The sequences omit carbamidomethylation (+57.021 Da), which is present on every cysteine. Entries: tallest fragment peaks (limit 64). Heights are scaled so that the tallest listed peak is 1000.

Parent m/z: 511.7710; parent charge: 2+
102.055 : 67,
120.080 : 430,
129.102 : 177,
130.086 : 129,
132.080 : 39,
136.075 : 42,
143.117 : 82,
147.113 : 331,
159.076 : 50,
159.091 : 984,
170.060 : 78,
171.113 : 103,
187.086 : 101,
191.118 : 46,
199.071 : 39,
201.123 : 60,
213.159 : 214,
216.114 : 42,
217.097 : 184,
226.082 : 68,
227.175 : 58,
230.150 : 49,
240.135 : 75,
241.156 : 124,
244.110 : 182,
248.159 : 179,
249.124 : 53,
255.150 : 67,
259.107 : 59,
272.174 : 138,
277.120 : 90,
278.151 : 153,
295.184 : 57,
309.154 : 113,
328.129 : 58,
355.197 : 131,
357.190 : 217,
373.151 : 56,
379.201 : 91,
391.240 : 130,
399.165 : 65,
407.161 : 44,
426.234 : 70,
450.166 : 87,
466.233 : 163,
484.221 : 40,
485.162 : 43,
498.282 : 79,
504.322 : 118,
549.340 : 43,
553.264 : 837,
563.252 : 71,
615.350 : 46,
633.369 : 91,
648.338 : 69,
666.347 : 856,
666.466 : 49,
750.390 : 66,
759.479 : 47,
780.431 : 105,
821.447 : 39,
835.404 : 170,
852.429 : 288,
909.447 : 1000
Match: LGWLSSMTK
Confidence: 99%
Other candidates: nothing close
PTMs: none
Calculated mass: 1021.5267 Da
Bonds covered: 8 of 8
Stretches of unproven order: none
Peak annotations: 909.447 = y8, 159.091 = imm(W), 666.347 = y6, 553.264 = y5, 147.113 = y1, 852.429 = y7, 357.190 = b3, 244.110 = int(GW), 248.159 = y2, 129.102 = y1-H2O, 835.404 = y7-NH3, 466.233 = y4, 130.086 = y1-NH3, 171.113 = b2, 379.201 = y3, 143.117 = a2, 648.338 = y6-H2O, 201.123 = int(LS), 230.150 = y2-H2O, 407.161 = int(SSMT), 216.114 = int(GW-CO)

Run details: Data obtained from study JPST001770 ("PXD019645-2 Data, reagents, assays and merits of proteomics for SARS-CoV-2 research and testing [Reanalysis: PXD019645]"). The protein sample was treated with trypsin for digestion. Tandem mass spectra were obtained on Orbitrap Fusion Lumos.